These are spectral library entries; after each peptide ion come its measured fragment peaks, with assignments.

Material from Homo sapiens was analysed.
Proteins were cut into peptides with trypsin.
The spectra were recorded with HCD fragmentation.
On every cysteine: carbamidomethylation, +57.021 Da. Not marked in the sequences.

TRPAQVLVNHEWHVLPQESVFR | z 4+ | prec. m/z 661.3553
110.072[15] (immonium H)
115.086[3]
120.081[10] (immonium F)
129.103[11]
130.065[6]
130.086[5]
136.076[5]
147.113[7]
159.092[7] (immonium W)
175.120[17] (y1)
199.180[4]
215.139[3]
222.102[5]
226.119[14] (PQ internal)
241.130[6] (b2-NH3)
252.109[3] (NH internal)
254.150[3]
258.157[5] (b2)
267.108[4] (HE internal)
272.160[3]
277.656[7] (b5^2)
296.150[5] (WH-CO internal)
305.159[3] (y2-NH3)
313.193[3]
322.186[3] (y2)
324.144[3] (WH internal)
327.190[4] (b6^2)
355.163[7] (PQE internal)
381.149[6] (NHE internal)
383.730[3] (b7^2)
385.244[3]
390.201[5]
407.155[3]
423.212[12] (y7-NH3^2)
431.725[42] (y7^2)
453.185[4] (HEW internal)
488.266[3] (y8^2)
508.290[14] (y4)
508.603[6]
514.277[66]
523.245[4]
523.608[22] (b13^3)
526.304[3]
554.305[19] (b5)
558.817[7] (b10^2)
573.258[5]
584.995[3]
593.295[3] (y14^3)
609.335[5]
614.818[5]
623.340[37] (b11^2)
625.372[7]
637.332[28] (y5)
643.338[4]
644.317[8]
651.847[7]
652.817[4]
653.373[19] (b6)
678.351[6]
702.381[9]
716.380[23] (b12^2)
720.379[7]
738.454[3]
747.368[4]
747.429[10]
748.362[8] (y6-NH3)
762.389[6]
765.390[19] (y6)
766.381[4]
766.446[13]
770.912[28]
784.909[47] (b13^2)
784.969[3]
785.397[19]
803.343[5]
820.429[5]
833.892[3]
834.444[8] (b14^2)
837.514[3]
841.375[5]
845.405[4]
862.444[100] (y7)
862.511[9]
877.481[3]
880.382[3]
890.966[5]
902.411[3]
938.958[3]
975.525[17] (y8)
976.506[4]
979.548[7]
1015.497[3]
1037.480[4]
1074.570[6]
1116.600[4]
1211.626[5]
1217.651[3]
1245.636[6]
1397.690[7]
1431.704[8]
Confidence in the match: firm

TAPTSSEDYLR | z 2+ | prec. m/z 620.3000
110.071[2]
116.071[2]
120.074[1]
120.081[25]
129.094[1]
129.102[22]
130.086[2]
131.081[1]
136.076[16] (immonium Y)
145.097[27] (a2)
147.113[9]
158.092[2] (y1-NH3)
167.082[2]
169.133[3]
170.936[1]
171.076[1]
171.113[36] (PT-CO internal)
173.092[16] (b2)
175.119[19] (y1)
181.097[5] (PT-H2O internal)
199.108[28] (PT internal)
201.123[2]
205.096[3]
213.086[5]
219.148[21]
228.133[2]
241.082[2]
247.144[4]
248.143[2]
258.108[2]
268.129[10]
275.208[4]
288.203[2] (y2)
294.145[2]
342.127[2]
357.175[2] (APTS internal)
369.737[2]
375.203[2]
390.208[8]
439.139[2]
451.265[20] (y3)
454.166[2]
460.233[4]
460.731[4]
487.238[10]
488.249[2]
503.230[2]
503.297[4]
506.275[3]
516.243[12]
520.791[3]
521.286[2]
525.248[9] (y9-H2O^2)
529.300[23]
534.254[100] (y9^2)
547.284[2]
563.293[3]
566.294[11] (y4)
569.776[3] (y10^2)
598.964[3]
617.240[3] (PTSSED internal)
633.336[5]
638.241[4]
691.351[4]
695.336[12] (y5)
696.358[3]
704.331[4]
723.331[10]
733.384[11]
734.386[11]
770.883[2]
782.370[26] (y6)
785.395[3]
822.400[3]
851.380[4]
863.427[12]
869.397[94] (y7)
943.505[3]
952.435[3] (y8-H2O)
970.447[68] (y8)
974.471[3]
980.431[21]
990.486[4]
991.486[25]
1067.499[44] (y9)
Confidence in the match: firm